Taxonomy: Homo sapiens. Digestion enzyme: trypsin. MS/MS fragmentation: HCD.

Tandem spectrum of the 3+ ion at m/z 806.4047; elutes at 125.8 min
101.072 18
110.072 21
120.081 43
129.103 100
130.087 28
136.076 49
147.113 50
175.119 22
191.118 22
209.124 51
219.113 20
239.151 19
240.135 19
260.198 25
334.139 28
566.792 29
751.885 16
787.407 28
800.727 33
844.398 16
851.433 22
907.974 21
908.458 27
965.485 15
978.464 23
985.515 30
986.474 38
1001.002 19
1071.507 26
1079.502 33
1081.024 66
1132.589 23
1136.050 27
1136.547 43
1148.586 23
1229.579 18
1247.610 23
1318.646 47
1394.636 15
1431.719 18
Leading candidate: KQC(+57.02)AN(+0.98)LQAAIADAEQRGEMALK
Match confidence: probable
Alternative assignments: nothing close
Elemental formula: C99H169N31O35S2
Precursor mass error: +3.5 ppm
Peak identities:
- 129.10: y(1)-H2O
- 1081.02: y(20)^2+
- 147.11: y(1)
- 1318.65: y(12)
- 120.08: b(2)-H2O^2+
- 1136.55: y(21)-NH3^2+
- 986.47: b(9)
- 1079.50: b(20)^2+
- 800.73: precursor-NH3^3+
- 566.79: y(10)^2+
- 787.41: y(15)^2+
- 130.09: y(1)-NH3
- 1136.05: b(21)^2+
- 260.20: y(2)
- 1132.59: y(10)
- 978.46: b(18)^2+
- 1247.61: y(11)
- 851.43: y(16)^2+
- 907.97: y(17)^2+
- 239.15: b(2)-H2O
- 240.14: b(2)-NH3
- 1001.00: y(19)^2+
- 1229.58: y(11)-H2O
- 101.07: immonium Q
- 1431.72: y(13)
- 844.40: b(7)
- 751.89: y(14)^2+
- 965.49: y(18)^2+